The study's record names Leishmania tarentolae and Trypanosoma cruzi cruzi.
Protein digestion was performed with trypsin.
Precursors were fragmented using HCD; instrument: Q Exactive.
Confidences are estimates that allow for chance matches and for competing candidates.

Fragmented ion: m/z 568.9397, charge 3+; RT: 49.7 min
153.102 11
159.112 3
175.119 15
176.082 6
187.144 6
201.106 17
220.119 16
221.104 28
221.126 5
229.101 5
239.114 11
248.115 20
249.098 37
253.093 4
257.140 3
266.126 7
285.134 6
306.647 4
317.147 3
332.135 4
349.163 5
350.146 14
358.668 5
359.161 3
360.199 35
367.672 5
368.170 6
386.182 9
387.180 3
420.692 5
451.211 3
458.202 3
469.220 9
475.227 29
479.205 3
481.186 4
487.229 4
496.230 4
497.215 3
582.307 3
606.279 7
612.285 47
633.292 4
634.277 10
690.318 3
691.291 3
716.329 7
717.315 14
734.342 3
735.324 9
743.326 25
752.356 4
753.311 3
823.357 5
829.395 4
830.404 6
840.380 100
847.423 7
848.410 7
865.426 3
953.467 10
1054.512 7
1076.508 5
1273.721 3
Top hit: QHTFHTLPMHDANR - secure
Modifications: none
Chemical formula: C73H109N25O21S
Calculated mass: 1703.7951 Da
Explained intensity: 80%
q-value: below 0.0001
Organism: Leishmania tarentolae
Residues the ladder does not order: Q1-H2, T3-H5, A12-N13
Ion assignments: y(1) (175.119); y(3) (360.199); y(4) (475.227); y(5) (612.285); y(5)++ (306.647); y(6) (743.326); y(7) (840.380); y(7)++ (420.692); y(8) (953.467); y(9) (1054.512); b(2) (266.126); b(7) (865.426); y(4)-NH3 (458.202); y(7)-NH3 (823.357); b(2)-H2O (248.115); b(2)-NH3 (249.098); b(3)-H2O (349.163); b(3)-NH3 (350.146); b(4)-H2O (496.230); b(4)-NH3 (497.215); b(5)-H2O (633.292); b(5)-NH3 (634.277); b(5)-H2O++ (317.147); b(6)-H2O (734.342); b(6)-NH3 (735.324); b(6)-H2O++ (367.672); b(7)-H2O (847.423); b(7)-NH3 (848.410); b(9)-NH3 (1076.508); int. PM-CO (201.106); int. HT-H2O (221.104); int. PM (229.101); int. HT (239.114); int. HD (253.093); int. FH-CO (257.140); int. FH (285.134); int. HTF-H2O (368.170); int. HTF (386.182); int. PMHD (481.186); int. TFHT (487.229)